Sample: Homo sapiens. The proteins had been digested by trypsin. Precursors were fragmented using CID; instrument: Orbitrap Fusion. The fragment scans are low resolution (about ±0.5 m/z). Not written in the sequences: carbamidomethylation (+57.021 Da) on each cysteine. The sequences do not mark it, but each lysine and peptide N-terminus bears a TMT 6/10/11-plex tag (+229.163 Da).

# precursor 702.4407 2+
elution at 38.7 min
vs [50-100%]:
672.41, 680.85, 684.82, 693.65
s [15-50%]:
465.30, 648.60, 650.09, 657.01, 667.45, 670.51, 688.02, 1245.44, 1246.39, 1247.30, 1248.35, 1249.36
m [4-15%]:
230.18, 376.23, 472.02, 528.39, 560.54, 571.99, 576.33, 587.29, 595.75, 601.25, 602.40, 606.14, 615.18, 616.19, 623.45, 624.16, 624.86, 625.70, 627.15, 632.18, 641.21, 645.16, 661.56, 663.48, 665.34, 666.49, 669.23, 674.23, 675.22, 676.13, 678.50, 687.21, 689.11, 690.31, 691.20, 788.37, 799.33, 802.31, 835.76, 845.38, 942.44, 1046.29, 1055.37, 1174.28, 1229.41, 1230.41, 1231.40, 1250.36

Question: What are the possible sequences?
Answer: QKLNLSSR
Match confidence: 0.98
Alternative assignments: none found

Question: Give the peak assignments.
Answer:
b4(2+)	472.02
b6(2+)	571.99
y5	576.33
y6-NH3	672.41
parent-H2O(2+)	693.65
b4	942.44

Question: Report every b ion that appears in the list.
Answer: b4 and b6.

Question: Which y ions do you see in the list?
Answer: y5.